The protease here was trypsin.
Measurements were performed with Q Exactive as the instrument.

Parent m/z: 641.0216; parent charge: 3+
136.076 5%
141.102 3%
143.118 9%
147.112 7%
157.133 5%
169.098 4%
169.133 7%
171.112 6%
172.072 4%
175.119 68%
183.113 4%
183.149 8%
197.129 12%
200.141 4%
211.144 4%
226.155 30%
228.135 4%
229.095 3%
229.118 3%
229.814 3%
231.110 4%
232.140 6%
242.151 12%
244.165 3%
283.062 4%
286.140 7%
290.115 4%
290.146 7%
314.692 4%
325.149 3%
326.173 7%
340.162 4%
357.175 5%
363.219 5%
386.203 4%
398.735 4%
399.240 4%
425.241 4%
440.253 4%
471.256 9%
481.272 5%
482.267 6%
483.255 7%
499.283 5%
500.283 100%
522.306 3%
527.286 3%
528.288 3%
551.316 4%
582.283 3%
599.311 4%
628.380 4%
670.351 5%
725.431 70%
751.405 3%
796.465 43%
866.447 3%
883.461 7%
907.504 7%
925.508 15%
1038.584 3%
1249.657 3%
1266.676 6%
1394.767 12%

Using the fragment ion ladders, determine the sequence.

The precursor ion (m/z 641.0216, charge 3+) has a neutral mass of 1920.043 Da.

y ladder from the C-terminus, baseline water + proton = 19.018:
y1 175.119: +156.101 = R
y2 290.146: +115.027 = D
y4 500.283: +210.137 = maybe L/I + P; order not shown
y5 628.380: +128.097 = K
y6 725.431: +97.051 = P
y7 796.465: +71.034 = A
y8 925.508: +129.043 = E
y9 1038.584: +113.076 = L/I
y11 1266.676: +228.092 = maybe D + L/I, or E + V, or M + P, or N + N; order not shown
y12 1394.767: +128.091 = K
Last y ion to MH+: 526.28 = residues left unassigned

b series, reading in from the N-terminus, initial value a proton (1.007):
b(n) 242.151: +241.144 = maybe L/I + Q; order not shown
b(n) 357.175: +115.024 = D
b(n) 527.286: +170.111 = maybe A + V, or G + L/I; order not shown
b(n) 883.461: +356.175 = residues left unassigned

Partial sequence: (241.144 Da)D(170.111 Da)K(228.092 Da)LEAPK(210.137 Da)DR. Each L may be isoleucine.

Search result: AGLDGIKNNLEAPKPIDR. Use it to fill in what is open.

- AGL: calculated 241.143, observed 241.144
- GI: calculated 170.106, observed 170.111
- NN: calculated 228.086, observed 228.092
- PI: calculated 210.137, observed 210.137
Whole peptide: calculated 1920.043 Da, measured 1920.043.

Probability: 0.99
Peak labels: 141.102 is int. AP-CO | 143.118 is int. GL-CO | 169.098 is int. AP | 171.112 is int. GL | 175.119 is y1 | 183.149 is int. PI-CO | 200.141 is int. NL-CO | 211.144 is int. PI | 226.155 is int. PK | 228.135 is int. NL | 229.118 is int. LD | 242.151 is b3 | 286.140 is int. GLD | 290.146 is y2 | 314.692 is y5(2+) | 326.173 is int. PID | 357.175 is b4 | 363.219 is y6(2+) | 386.203 is y3-NH3 | 398.735 is y7(2+) | 399.240 is y7(2+) isotope | 482.267 is y4-H2O | 483.255 is y4-NH3 | 500.283 is y4 | 527.286 is b6 | 551.316 is int. PKPID | 628.380 is y5 | 725.431 is y6 | 751.405 is b8-H2O | 796.465 is y7 | 883.461 is b9 | 907.504 is y8-H2O | 925.508 is y8 | 1038.584 is y9 | 1249.657 is y11-NH3 | 1266.676 is y11 | 1394.767 is y12